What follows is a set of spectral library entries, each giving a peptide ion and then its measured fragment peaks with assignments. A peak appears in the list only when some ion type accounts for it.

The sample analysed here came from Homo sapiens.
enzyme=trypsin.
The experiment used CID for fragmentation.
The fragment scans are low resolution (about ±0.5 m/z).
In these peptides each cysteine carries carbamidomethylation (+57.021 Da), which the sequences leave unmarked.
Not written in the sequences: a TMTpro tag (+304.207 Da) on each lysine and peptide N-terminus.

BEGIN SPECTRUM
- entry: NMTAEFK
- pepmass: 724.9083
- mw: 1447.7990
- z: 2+
#Product m/z | Int. | annotation
419.38 | 30 | b1
451.46 | 49 | y1
452.46 | 7 | y1 isotope
522.39 | 10 | a2
550.37 | 35 | b2
598.56 | 78 | y2
633.53 | 11 | b3-H2O
651.49 | 41 | b3
704.64 | 18 | b4-H2O
709.63 | 12 | y3-H2O
716.29 | 100 | p-H2O²⁺
798.68 | 39 | y4
799.62 | 7 | y4 isotope
851.61 | 64 | b5
852.55 | 7 | b5 isotope
899.72 | 47 | y5
970.69 | 8 | a6
980.78 | 5 | b6-H2O
998.74 | 42 | b6
1030.79 | 33 | y6
END SPECTRUM
Confidence: strong, 95%

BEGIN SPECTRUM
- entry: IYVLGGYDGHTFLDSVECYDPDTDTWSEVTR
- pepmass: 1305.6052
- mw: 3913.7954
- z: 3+
#Product m/z | Int. | annotation
418.39 | 13 | b1
581.59 | 14 | b2
680.62 | 24 | b3
690.77 | 16 | b10²⁺
741.23 | 31 | b11²⁺
777.57 | 11 | y6
793.72 | 29 | b4
814.66 | 16 | b12²⁺
850.71 | 12 | b5
871.39 | 31 | b13²⁺
878.66 | 92 | y7
879.64 | 21 | y7 isotope
928.90 | 100 | b14²⁺
963.35 | 47 | b15-H2O²⁺
972.15 | 16 | b15²⁺
993.74 | 11 | y8
1012.94 | 62 | b16-H2O²⁺
1021.88 | 12 | b16²⁺ or y17-H2O²⁺
1086.47 | 66 | b17²⁺
1094.75 | 99 | y9
1095.73 | 30 | y9 isotope
1166.48 | 39 | b18²⁺
1185.92 | 76 | b8
1186.91 | 22 | b8 isotope
1242.97 | 22 | b9
1248.05 | 31 | b19²⁺
1421.98 | 38 | y12
1423.06 | 21 | y12 isotope
1585.04 | 23 | y13
1745.01 | 22 | y14
1746.11 | 20 | y14 isotope
1856.21 | 16 | b14
1857.29 | 12 | b14 isotope
END SPECTRUM
Confidence: very strong, 99%

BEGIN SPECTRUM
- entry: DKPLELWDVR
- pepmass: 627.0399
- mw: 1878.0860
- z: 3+
#Product m/z | Int. | annotation
274.23 | 24 | y2
596.54 | 5 | b5²⁺
653.15 | 3 | b6²⁺
730.56 | 5 | y9²⁺
803.71 | 100 | b8²⁺
END SPECTRUM
Confidence: strong, 95%